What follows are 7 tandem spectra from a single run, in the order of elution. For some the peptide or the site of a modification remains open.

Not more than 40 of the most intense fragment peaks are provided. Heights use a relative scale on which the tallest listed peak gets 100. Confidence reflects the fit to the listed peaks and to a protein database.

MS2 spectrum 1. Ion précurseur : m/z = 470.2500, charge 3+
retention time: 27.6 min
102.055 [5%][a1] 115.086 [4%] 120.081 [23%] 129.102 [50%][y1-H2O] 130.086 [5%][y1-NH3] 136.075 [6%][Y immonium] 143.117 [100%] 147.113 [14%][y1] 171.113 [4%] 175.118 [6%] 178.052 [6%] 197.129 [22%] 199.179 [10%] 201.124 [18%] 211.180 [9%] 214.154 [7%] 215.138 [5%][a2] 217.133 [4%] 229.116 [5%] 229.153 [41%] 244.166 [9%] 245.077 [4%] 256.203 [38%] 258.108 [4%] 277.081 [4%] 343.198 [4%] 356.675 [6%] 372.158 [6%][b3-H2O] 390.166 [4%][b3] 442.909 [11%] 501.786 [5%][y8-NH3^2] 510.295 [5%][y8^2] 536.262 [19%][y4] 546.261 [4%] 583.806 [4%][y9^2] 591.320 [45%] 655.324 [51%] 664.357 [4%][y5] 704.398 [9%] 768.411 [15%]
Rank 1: ELM(+15.99)EIIKPYEK (fair)

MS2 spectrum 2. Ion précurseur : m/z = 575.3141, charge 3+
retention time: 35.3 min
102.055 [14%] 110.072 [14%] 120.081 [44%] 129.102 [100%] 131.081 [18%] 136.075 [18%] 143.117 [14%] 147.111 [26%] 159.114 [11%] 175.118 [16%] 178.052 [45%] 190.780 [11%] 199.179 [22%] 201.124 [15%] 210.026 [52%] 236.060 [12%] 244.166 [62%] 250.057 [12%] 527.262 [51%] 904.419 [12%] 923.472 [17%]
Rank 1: unidentified

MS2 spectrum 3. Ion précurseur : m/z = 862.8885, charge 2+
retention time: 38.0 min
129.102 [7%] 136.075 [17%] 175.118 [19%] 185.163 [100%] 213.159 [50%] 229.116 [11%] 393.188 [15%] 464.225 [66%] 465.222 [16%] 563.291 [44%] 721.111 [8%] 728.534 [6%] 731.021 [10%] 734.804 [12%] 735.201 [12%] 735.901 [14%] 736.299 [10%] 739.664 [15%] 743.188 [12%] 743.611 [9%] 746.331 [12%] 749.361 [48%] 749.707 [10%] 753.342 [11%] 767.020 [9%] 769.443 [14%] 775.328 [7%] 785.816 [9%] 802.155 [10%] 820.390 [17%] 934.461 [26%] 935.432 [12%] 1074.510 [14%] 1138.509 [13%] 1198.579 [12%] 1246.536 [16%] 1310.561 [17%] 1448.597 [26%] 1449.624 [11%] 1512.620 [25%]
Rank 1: unidentified

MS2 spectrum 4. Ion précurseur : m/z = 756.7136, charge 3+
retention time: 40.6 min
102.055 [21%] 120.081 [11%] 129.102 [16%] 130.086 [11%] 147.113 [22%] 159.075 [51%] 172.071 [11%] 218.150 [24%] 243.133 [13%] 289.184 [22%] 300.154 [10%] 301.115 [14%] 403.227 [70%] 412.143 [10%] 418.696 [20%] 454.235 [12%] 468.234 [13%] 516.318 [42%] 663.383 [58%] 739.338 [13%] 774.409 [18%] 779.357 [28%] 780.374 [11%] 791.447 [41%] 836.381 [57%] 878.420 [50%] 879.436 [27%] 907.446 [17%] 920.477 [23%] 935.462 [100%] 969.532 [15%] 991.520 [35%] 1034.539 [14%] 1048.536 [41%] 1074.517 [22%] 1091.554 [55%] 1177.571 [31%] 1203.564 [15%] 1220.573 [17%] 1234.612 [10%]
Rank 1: unknown

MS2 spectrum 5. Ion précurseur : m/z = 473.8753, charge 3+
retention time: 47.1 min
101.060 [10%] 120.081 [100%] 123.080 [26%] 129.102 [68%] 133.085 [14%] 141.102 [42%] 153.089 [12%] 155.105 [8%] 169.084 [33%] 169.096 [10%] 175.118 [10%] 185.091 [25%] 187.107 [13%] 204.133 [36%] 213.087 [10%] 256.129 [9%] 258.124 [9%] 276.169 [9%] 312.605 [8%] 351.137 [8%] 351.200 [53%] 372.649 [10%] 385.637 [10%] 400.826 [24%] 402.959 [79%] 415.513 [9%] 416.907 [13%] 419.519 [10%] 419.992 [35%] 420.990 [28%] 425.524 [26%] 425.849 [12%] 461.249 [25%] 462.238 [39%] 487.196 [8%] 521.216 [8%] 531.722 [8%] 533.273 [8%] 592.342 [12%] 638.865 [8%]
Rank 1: no reliable match

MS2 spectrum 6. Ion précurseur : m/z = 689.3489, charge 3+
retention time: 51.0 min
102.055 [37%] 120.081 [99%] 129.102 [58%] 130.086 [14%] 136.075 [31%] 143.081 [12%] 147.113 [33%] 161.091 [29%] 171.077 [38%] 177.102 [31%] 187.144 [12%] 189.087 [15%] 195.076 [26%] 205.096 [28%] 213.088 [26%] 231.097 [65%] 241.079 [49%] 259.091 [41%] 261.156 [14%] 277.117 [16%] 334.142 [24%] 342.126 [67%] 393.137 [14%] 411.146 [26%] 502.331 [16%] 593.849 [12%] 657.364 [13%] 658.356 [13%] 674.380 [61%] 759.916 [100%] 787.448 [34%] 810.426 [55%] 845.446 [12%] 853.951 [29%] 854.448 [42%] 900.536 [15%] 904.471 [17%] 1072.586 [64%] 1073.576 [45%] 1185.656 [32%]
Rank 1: unassigned

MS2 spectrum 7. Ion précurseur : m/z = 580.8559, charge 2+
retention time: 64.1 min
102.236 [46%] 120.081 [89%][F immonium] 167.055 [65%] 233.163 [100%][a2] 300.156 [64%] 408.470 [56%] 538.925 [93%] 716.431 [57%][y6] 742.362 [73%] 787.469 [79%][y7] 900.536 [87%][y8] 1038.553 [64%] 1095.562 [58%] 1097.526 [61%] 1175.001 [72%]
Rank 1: FLLALLVESR (good)
Mass error: +0.6 ppm; Bonds covered: 3 of 9; Protein's organism: Bacillus subtilis

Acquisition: Sample organism: Bacillus subtilis. Recorded for this sample: strain: NCIB3610. Digestion: trypsin. Spectrometer: Q Exactive.